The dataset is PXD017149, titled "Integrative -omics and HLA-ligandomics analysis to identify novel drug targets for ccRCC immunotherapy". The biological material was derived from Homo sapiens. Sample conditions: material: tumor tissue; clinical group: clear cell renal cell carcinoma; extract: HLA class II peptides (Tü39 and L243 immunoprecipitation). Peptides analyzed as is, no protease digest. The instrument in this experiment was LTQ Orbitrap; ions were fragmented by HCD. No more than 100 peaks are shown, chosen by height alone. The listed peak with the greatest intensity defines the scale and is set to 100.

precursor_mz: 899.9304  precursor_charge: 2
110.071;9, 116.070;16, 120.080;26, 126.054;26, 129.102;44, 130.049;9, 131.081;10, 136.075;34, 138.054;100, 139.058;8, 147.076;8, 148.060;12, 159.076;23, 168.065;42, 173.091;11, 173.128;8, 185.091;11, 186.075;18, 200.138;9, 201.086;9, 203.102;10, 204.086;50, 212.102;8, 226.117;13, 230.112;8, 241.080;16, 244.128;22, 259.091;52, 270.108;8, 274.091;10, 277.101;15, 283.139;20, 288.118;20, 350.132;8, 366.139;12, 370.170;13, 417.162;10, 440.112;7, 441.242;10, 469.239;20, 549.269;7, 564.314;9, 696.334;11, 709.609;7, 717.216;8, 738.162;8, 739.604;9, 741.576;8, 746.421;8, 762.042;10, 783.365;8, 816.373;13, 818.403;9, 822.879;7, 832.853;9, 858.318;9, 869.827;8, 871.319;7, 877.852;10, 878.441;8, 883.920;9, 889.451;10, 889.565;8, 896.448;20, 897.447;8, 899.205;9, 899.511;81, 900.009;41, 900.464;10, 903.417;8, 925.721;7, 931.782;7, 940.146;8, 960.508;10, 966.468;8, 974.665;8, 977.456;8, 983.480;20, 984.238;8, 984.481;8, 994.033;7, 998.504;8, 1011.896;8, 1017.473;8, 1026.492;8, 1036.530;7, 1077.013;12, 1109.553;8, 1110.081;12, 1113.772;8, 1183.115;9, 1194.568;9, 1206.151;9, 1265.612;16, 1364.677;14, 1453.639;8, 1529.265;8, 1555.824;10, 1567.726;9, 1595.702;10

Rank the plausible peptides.
AKYADFSISPNAVSAEE
Certainty: secure
Lower-ranked matches: none found

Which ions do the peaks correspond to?
120.080 is imm(F), 130.049 is y1-H2O, 136.075 is imm(Y), 148.060 is y1, 200.138 is b2, 259.091 is y2-H2O, 270.108 is internal-SAE-H2O, 277.101 is y2, 283.139 is internal-PNA, 288.118 is internal-SAE, 350.132 is internal-YAD, 370.170 is internal-SPNA, 417.162 is y4-H2O, 469.239 is internal-PNAVS, 549.269 is b5, 696.334 is b6, 783.365 is b7, 816.373 is y8, 878.441 is b8-H2O, 896.448 is b8, 897.447 is b8 13C, 983.480 is b9, 984.481 is b9 13C, 1194.568 is b11, 1265.612 is b12, 1364.677 is b13

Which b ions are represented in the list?
b2, b5, b6, b7, b8, b9, b11, b12 and b13.

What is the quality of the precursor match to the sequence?
That is an error of +2.3 ppm, since the calculated m/z is 899.9283.

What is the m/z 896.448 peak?
The ion observed at m/z 896.448 is b8. It represents the first 8 residues (AKYADFSI), charge 1+.